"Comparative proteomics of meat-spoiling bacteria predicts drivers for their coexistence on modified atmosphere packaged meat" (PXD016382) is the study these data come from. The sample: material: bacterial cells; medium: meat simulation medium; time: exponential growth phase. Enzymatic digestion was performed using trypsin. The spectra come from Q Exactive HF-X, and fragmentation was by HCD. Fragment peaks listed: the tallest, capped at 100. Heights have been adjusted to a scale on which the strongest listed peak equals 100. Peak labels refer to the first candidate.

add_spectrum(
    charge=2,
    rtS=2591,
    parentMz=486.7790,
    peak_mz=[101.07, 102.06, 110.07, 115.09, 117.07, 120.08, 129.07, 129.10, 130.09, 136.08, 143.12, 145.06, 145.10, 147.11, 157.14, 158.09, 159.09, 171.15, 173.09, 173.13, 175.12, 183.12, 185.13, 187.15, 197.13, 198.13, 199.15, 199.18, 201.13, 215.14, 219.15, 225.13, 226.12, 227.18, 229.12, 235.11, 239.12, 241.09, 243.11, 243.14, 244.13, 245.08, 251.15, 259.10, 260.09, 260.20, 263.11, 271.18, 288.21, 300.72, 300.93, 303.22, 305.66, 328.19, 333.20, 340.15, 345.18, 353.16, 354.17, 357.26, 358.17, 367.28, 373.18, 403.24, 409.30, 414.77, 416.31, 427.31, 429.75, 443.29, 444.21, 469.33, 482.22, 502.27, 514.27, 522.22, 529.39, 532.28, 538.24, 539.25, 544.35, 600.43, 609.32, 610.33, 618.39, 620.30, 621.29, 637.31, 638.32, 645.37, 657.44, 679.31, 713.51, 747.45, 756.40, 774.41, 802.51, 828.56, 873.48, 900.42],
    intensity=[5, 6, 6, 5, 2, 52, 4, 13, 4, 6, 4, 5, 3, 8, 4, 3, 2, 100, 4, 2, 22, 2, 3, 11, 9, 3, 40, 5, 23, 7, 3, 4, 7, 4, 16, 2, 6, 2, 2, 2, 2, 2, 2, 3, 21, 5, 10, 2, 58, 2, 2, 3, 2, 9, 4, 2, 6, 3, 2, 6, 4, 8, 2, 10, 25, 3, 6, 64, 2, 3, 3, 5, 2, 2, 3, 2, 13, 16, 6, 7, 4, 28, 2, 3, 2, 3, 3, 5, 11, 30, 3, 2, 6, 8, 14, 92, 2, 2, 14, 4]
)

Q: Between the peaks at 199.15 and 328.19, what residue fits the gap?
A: Observed difference: 129.04. Matching residue: glutamate (E). Residue mass: 129.04.

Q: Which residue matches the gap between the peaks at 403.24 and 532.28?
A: Measured gap 129.04 versus residue mass 129.04: a match to glutamate (E).

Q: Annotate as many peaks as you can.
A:
175.12 y1
288.21 y2
403.24 y3
532.28 y4
645.37 y5
774.41 y6
873.48 y7
199.15 b2
328.19 b3
158.09 y1-NH3
271.18 y2-NH3
514.27 y4-H2O
756.40 y6-H2O
171.15 a2
201.13 int VE-CO
215.14 int EI-CO
225.13 int EI-H2O
229.12 int VE
243.14 int EI
245.08 int ED
340.15 int IED-H2O
358.17 int IED
102.06 Imm-E

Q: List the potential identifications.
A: VVEIEDLR (secure)